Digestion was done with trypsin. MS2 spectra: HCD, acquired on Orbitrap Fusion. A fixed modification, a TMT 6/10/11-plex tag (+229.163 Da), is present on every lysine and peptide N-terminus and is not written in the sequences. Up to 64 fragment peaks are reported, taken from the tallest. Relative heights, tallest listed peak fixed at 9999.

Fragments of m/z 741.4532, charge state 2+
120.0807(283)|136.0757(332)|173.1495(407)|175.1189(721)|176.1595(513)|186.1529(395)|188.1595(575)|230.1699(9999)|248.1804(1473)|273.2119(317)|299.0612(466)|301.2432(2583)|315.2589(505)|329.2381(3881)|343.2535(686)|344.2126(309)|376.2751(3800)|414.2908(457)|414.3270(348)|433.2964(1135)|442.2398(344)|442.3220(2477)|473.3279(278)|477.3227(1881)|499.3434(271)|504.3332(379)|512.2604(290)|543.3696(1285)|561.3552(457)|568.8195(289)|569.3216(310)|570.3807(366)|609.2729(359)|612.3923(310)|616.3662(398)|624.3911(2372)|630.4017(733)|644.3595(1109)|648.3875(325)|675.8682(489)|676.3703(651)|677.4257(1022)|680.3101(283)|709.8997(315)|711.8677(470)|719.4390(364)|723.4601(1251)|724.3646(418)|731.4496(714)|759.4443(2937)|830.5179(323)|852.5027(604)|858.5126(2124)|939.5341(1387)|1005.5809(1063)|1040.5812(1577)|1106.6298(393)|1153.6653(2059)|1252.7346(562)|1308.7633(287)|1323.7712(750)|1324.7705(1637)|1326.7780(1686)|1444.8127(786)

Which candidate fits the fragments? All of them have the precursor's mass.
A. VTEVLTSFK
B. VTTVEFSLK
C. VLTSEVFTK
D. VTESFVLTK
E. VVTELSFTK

Answer: C
How many b and y ions match? 4 for A, 8 for B, 16 for C, 6 for D and 8 for E.

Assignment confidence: 0.99
Peaks accounted for: tag ion = 230.1699, b1 = 329.2381, y1 = 376.2751, b5 = 759.4443, a1 = 301.2432, b2 = 442.3220, y3 = 624.3911, b6 = 858.5126, y8 = 1153.6653, y2 = 477.3227, y7 = 1040.5812, y6 = 939.5341, b3 = 543.3696, y4 = 723.4601, b7 = 1005.5809, b4 = 630.4017, a5 = 731.4496, y5 = 852.5027, b8 = 1106.6298, a2 = 414.3270, a6 = 830.5179, y8-NH3^2 M+1 = 569.3216, b4-H2O = 612.3923, y8-NH3^2 = 568.8195, imm F = 120.0807